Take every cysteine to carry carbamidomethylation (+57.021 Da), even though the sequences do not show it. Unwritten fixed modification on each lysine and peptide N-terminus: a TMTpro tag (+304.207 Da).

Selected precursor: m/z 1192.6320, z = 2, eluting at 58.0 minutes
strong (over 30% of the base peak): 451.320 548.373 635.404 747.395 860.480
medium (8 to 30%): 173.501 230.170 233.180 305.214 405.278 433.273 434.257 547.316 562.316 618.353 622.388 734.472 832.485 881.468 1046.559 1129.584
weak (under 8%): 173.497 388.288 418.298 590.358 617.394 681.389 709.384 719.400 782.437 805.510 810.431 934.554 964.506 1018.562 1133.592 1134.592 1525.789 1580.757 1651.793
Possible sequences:
#1 QNAEIWSSTEEAVSPK, 99%
Modified residues: only the fixed ones
Chemical formula: C92[13C]14H168N22[15N]4O35
Backbone bonds with an ion: 13 of 15
Protein match: Sorbin and SH3 domain-containing protein 2 (Sorbs2, O35413)
Location: 458-473
Precursor neutral mass: 2383.249 Da
Order taken from the database: S8-E10
Explained peaks: 305.214 (whole tag), 405.278 (a1), 433.273 (b1), 451.320 (y1), 547.316 (b2), 548.373 (y2), 590.358 (a3), 617.394 (y3-H2O), 618.353 (b3), 635.404 (y3), 719.400 (a4), 734.472 (y4), 747.395 (b4), 805.510 (y5), 810.431 (y12-H2O 2+), 832.485 (a5), 860.480 (b5), 934.554 (y6), 1018.562 (a6), 1046.559 (b6), 1133.592 (b7), 1134.592 (b7 13C)

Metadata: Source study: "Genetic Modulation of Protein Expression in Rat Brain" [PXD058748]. Organism: Rattus norvegicus. For digestion, trypsin was used. Peptides were fragmented with HCD and the spectra were recorded on Orbitrap Fusion.